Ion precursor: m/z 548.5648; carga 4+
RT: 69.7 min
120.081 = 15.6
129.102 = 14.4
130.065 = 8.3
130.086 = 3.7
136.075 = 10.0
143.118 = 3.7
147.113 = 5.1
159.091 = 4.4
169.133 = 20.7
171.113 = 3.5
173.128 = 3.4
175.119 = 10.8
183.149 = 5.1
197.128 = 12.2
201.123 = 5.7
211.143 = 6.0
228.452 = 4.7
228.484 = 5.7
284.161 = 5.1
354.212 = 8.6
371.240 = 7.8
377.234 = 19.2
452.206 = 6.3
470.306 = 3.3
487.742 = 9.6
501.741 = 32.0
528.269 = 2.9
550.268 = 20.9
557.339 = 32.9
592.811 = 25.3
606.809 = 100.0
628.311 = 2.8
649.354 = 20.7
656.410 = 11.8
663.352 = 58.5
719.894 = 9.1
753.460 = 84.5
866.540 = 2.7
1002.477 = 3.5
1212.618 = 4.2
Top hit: RAREDSGMVPLIIPVSVPVR
Posterior probability: 0.99
Formula: C96H167N29O27S
Share of listed intensity explained: 76%
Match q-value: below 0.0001
Source protein: Mitotic deacetylase-associated SANT domain protein (MIDEAS, Q6PJG2)
Taxon: Homo sapiens
Order taken from the database: R1-D5, S6-M8, P18-V19
Peak labels: 169.133 is internal VP-CO | 175.119 is y1 | 183.149 is internal PL-CO | 197.128 is internal VP | 211.143 is internal PL | 284.161 is internal PVS | 354.212 is y3-NH3 | 371.240 is y3 | 377.234 is y7²⁺ | 452.206 is b8²⁺ | 470.306 is y4 | 501.741 is b9²⁺ | 550.268 is b10²⁺ | 557.339 is y5 | 606.809 is b11²⁺ | 628.311 is b5 | 656.410 is y6 | 663.352 is b12²⁺ | 719.894 is b13²⁺ | 753.460 is y7 | 866.540 is y8 | 1002.477 is b9 | 1212.618 is b11

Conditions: Sample organism: Homo sapiens. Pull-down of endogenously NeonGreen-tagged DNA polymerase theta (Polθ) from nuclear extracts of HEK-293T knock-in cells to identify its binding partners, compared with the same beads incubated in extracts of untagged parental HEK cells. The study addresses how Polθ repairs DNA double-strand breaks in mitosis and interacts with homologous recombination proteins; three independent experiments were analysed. The sample: strain: HEK-293T; material: nuclear extract; extract: mNeonGreen-Trap immunoprecipitation. The peptides come from proteins digested with trypsin. How were the spectra acquired? On Orbitrap Exploris 480, using HCD.